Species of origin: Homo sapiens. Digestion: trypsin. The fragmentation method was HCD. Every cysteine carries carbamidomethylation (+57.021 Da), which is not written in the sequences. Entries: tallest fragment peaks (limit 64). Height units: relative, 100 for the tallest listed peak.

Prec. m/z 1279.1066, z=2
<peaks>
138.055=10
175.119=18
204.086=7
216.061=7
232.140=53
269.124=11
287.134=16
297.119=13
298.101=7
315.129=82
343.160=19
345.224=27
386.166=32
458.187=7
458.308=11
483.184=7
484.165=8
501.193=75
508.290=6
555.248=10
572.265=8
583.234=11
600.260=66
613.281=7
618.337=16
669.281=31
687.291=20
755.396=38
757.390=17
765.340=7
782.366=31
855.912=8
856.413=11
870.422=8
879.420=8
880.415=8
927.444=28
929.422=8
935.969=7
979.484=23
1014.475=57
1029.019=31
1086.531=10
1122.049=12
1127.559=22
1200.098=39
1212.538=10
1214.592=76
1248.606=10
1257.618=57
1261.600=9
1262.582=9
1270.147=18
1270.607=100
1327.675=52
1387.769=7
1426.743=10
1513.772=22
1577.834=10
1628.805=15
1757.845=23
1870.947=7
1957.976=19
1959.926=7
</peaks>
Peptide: (carb)-DGVADVSIEDSVISLSGDHCIIGR
Certainty: firm, 99%
Runners-up: none
Bonds covered: 23 of 23
Source protein: Superoxide dismutase [Cu-Zn] (SOD1, P00441)
Position in protein: 93-116
Species: Homo sapiens
Observed mass: 2556.199 Da
Order not shown by the fragments: none
Peak annotations:
<peaks>
138.055=10 (?)
175.119=18 (y1)
204.086=7 (?)
216.061=7 (b2)
232.140=53 (y2)
269.124=11 (?)
287.134=16 (a3)
297.119=13 (b3-H2O)
298.101=7 (?)
315.129=82 (b3)
343.160=19 (int(GVAD))
345.224=27 (y3)
386.166=32 (b4)
458.187=7 (?)
458.308=11 (y4)
483.184=7 (b5-H2O)
484.165=8 (?)
501.193=75 (b5)
508.290=6 (?)
555.248=10 (?)
572.265=8 (a6)
583.234=11 (?)
600.260=66 (b6)
613.281=7 (?)
618.337=16 (y5)
669.281=31 (b7-H2O)
687.291=20 (b7)
755.396=38 (y6)
757.390=17 (y14 2+)
765.340=7 (?)
782.366=31 (b8-H2O)
855.912=8 (?)
856.413=11 (?)
870.422=8 (y7)
879.420=8 (y16 2+)
880.415=8 (?)
927.444=28 (y8)
929.422=8 (b9)
935.969=7 (y17 2+)
979.484=23 (y18 2+)
1014.475=57 (y9)
1029.019=31 (y19 2+)
1086.531=10 (y20 2+)
1122.049=12 (y21 2+)
1127.559=22 (y10)
1200.098=39 (y23 2+)
1212.538=10 (b12-H2O)
1214.592=76 (y11)
1248.606=10 (?)
1257.618=57 (?)
1261.600=9 (?)
1262.582=9 (?)
1270.147=18 (?)
1270.607=100 (prec-NH3 2+)
1327.675=52 (y12)
1387.769=7 (?)
1426.743=10 (y13)
1513.772=22 (y14)
1577.834=10 (?)
1628.805=15 (y15)
1757.845=23 (y16)
1870.947=7 (?)
1957.976=19 (y18)
1959.926=7 (?)
</peaks>